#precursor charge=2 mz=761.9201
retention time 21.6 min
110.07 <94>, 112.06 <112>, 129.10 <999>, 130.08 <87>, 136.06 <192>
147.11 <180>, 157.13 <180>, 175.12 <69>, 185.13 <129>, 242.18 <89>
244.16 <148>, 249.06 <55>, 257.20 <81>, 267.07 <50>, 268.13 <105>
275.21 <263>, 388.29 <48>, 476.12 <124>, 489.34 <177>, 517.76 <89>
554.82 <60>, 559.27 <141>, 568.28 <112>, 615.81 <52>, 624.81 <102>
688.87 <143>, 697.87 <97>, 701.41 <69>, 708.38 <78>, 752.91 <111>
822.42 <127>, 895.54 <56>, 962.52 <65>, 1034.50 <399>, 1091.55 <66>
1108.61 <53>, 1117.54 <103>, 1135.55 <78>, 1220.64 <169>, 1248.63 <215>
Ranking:
* ALTEHRNPDTLKK | 99%
PTMs: none; Error: -0.5 ppm; Intensity explained: 73%; Cleavages seen: 7 of 12; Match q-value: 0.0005; Protein: STI1 domain-containing protein (KY290_035441, A0ABQ7U7W9); Position in protein: 356-368; Protein's organism: Solanum tuberosum; Measured neutral mass: 1521.826 Da; Order taken from the database: A1-E4, H5-R6, P8-D9
Peak annotations: 129.10 = y1-18, 1034.50 = b9, 275.21 = y2, 1248.63 = b11, 147.11 = y1, 157.13 = a2, 489.34 = y4, 1220.64 = y10-17, 688.87 = b12^2, 559.27 = b10-18^2, 822.42 = b7, 568.28 = b10^2, 752.91 = precursor-18^2, 1117.54 = b10-18, 110.07 = Imm-H, 242.18 = internal LK, 517.76 = b9^2, 257.20 = y2-18, 1135.55 = b10, 708.38 = b6, 554.82 = y9^2, 1108.61 = y9, 615.81 = b11-18^2, 388.29 = y3

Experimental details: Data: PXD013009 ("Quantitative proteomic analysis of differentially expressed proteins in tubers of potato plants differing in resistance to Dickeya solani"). Organism: Solanum tuberosum. Digest: trypsin. Spectrometer: Q Exactive.